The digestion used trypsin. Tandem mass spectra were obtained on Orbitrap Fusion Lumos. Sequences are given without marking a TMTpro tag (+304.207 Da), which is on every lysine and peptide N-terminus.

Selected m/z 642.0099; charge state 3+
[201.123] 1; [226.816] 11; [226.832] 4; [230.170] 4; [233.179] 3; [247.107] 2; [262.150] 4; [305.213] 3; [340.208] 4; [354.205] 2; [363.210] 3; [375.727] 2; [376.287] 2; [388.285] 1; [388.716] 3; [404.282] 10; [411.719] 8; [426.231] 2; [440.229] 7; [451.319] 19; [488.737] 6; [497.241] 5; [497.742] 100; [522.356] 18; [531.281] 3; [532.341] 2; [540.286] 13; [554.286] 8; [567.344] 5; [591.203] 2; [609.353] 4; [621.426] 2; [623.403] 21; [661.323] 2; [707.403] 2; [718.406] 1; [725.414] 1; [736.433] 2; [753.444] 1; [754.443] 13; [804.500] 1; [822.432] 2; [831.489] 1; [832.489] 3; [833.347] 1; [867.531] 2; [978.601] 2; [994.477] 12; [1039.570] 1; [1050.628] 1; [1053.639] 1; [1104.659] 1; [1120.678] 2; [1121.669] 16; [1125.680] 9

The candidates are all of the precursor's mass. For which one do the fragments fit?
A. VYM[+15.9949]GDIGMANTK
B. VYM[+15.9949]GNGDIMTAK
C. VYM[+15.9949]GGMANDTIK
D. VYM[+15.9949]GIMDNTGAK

The peptide is VYM[+15.9949]GNGDIMTAK (B).

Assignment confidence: 0.99
Assigned peaks: y1 at 451.319, y2 at 522.356, y3 at 623.403, y4 at 754.443, y5 at 867.531, y7 at 1039.570, b1 at 404.282, b2 at 567.344, y4-18 at 736.433, b4-64 at 707.403, a1 at 376.287, tag ion at 305.213